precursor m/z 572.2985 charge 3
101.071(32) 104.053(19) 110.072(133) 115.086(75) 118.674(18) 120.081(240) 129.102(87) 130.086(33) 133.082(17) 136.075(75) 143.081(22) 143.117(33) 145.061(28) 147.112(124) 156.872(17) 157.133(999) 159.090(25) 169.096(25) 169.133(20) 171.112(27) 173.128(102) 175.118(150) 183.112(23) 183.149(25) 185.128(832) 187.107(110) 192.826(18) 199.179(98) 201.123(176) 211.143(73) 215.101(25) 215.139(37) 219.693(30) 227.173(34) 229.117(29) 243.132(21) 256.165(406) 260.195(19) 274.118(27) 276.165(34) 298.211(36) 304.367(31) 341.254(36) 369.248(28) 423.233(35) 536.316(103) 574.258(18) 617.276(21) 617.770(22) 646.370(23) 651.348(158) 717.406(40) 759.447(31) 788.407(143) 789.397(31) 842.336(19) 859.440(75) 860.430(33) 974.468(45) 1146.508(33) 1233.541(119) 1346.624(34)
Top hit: ALAILSGDDAHDLFTR
Confidence: secure
Mods: none; Elemental formula: C75H119N21O25; Calculated monoisotopic mass: 1713.8686 Da; Error: +3.0 ppm; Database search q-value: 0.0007
Fragment ions:
101.071(32)[unassigned] 104.053(19)[unassigned] 110.072(133)[imm H] 115.086(75)[unassigned] 118.674(18)[unassigned] 120.081(240)[imm F] 129.102(87)[unassigned] 130.086(33)[unassigned] 133.082(17)[unassigned] 136.075(75)[unassigned] 143.081(22)[unassigned] 143.117(33)[unassigned] 145.061(28)[int SG] 147.112(124)[unassigned] 156.872(17)[unassigned] 157.133(999)[a2] 159.090(25)[unassigned] 169.096(25)[unassigned] 169.133(20)[unassigned] 171.112(27)[unassigned] 173.128(102)[int LS-28] 175.118(150)[y1] 183.112(23)[int LS-18] 183.149(25)[unassigned] 185.128(832)[b2] 187.107(110)[unassigned] 192.826(18)[unassigned] 199.179(98)[int IL-28] 201.123(176)[int LS] 211.143(73)[unassigned] 215.101(25)[unassigned] 215.139(37)[unassigned] 219.693(30)[unassigned] 227.173(34)[int IL] 229.117(29)[int DL] 243.132(21)[unassigned] 256.165(406)[b3] 260.195(19)[unassigned] 274.118(27)[unassigned] 276.165(34)[y2] 298.211(36)[int LAI] 304.367(31)[unassigned] 341.254(36)[a4] 369.248(28)[b4] 423.233(35)[y3] 536.316(103)[y4] 574.258(18)[unassigned] 617.276(21)[y11^2] 617.770(22)[unassigned] 646.370(23)[unassigned] 651.348(158)[y5] 717.406(40)[unassigned] 759.447(31)[unassigned] 788.407(143)[y6] 789.397(31)[unassigned] 842.336(19)[unassigned] 859.440(75)[y7] 860.430(33)[unassigned] 974.468(45)[y8] 1146.508(33)[y10] 1233.541(119)[y11] 1346.624(34)[y12]

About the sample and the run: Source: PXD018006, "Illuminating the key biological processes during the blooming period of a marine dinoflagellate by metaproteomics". The sample is from Prorocentrum donghaiense. Sample details: material: cells (field phytoplankton); setting: coastal sea, dinoflagellate bloom area; extract: tryptic peptides, high-pH reversed-phase fraction. Proteins were digested with trypsin. MS/MS on Q Exactive HF, fragmentation by HCD.